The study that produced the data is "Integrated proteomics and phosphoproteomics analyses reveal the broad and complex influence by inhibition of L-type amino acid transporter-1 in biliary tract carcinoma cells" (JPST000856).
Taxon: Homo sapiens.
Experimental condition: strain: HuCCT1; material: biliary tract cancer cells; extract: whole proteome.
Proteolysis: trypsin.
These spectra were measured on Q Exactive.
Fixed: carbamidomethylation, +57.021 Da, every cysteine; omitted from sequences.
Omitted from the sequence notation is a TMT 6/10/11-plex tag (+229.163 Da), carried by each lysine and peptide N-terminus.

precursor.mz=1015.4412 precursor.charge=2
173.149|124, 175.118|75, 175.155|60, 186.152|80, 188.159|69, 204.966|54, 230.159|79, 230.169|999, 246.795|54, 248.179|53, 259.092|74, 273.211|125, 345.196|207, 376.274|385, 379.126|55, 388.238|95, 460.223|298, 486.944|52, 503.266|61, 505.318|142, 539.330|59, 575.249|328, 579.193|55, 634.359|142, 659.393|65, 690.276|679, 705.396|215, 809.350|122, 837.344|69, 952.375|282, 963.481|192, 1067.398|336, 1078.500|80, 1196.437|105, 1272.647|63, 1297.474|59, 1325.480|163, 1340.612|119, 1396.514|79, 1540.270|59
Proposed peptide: DDDDFDDEEAEEK
Estimated probability: 99%
Precursor error: -0.5 ppm
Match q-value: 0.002
Protein: Nucleophosmin (NPM1, P06748)
Protein's organism: Homo sapiens
Neutral mass: 2028.868 Da
Cleavage: one end was not made by the enzyme
Residues the ladder does not order: none
Labelled peaks: cleaved tag 230.169, int EE 259.092, b(1) 345.196, y(1) 376.274, b(2) 460.223, y(2) 505.318, b(3) 575.249, y(3) 634.359, b(4) 690.276, y(4) 705.396, a(5) 809.350, b(5) 837.344, b(6) 952.375, y(6) 963.481, b(7) 1067.398, y(7) 1078.500, b(8) 1196.437, b(9) 1325.480, y(9) 1340.612, b(10) 1396.514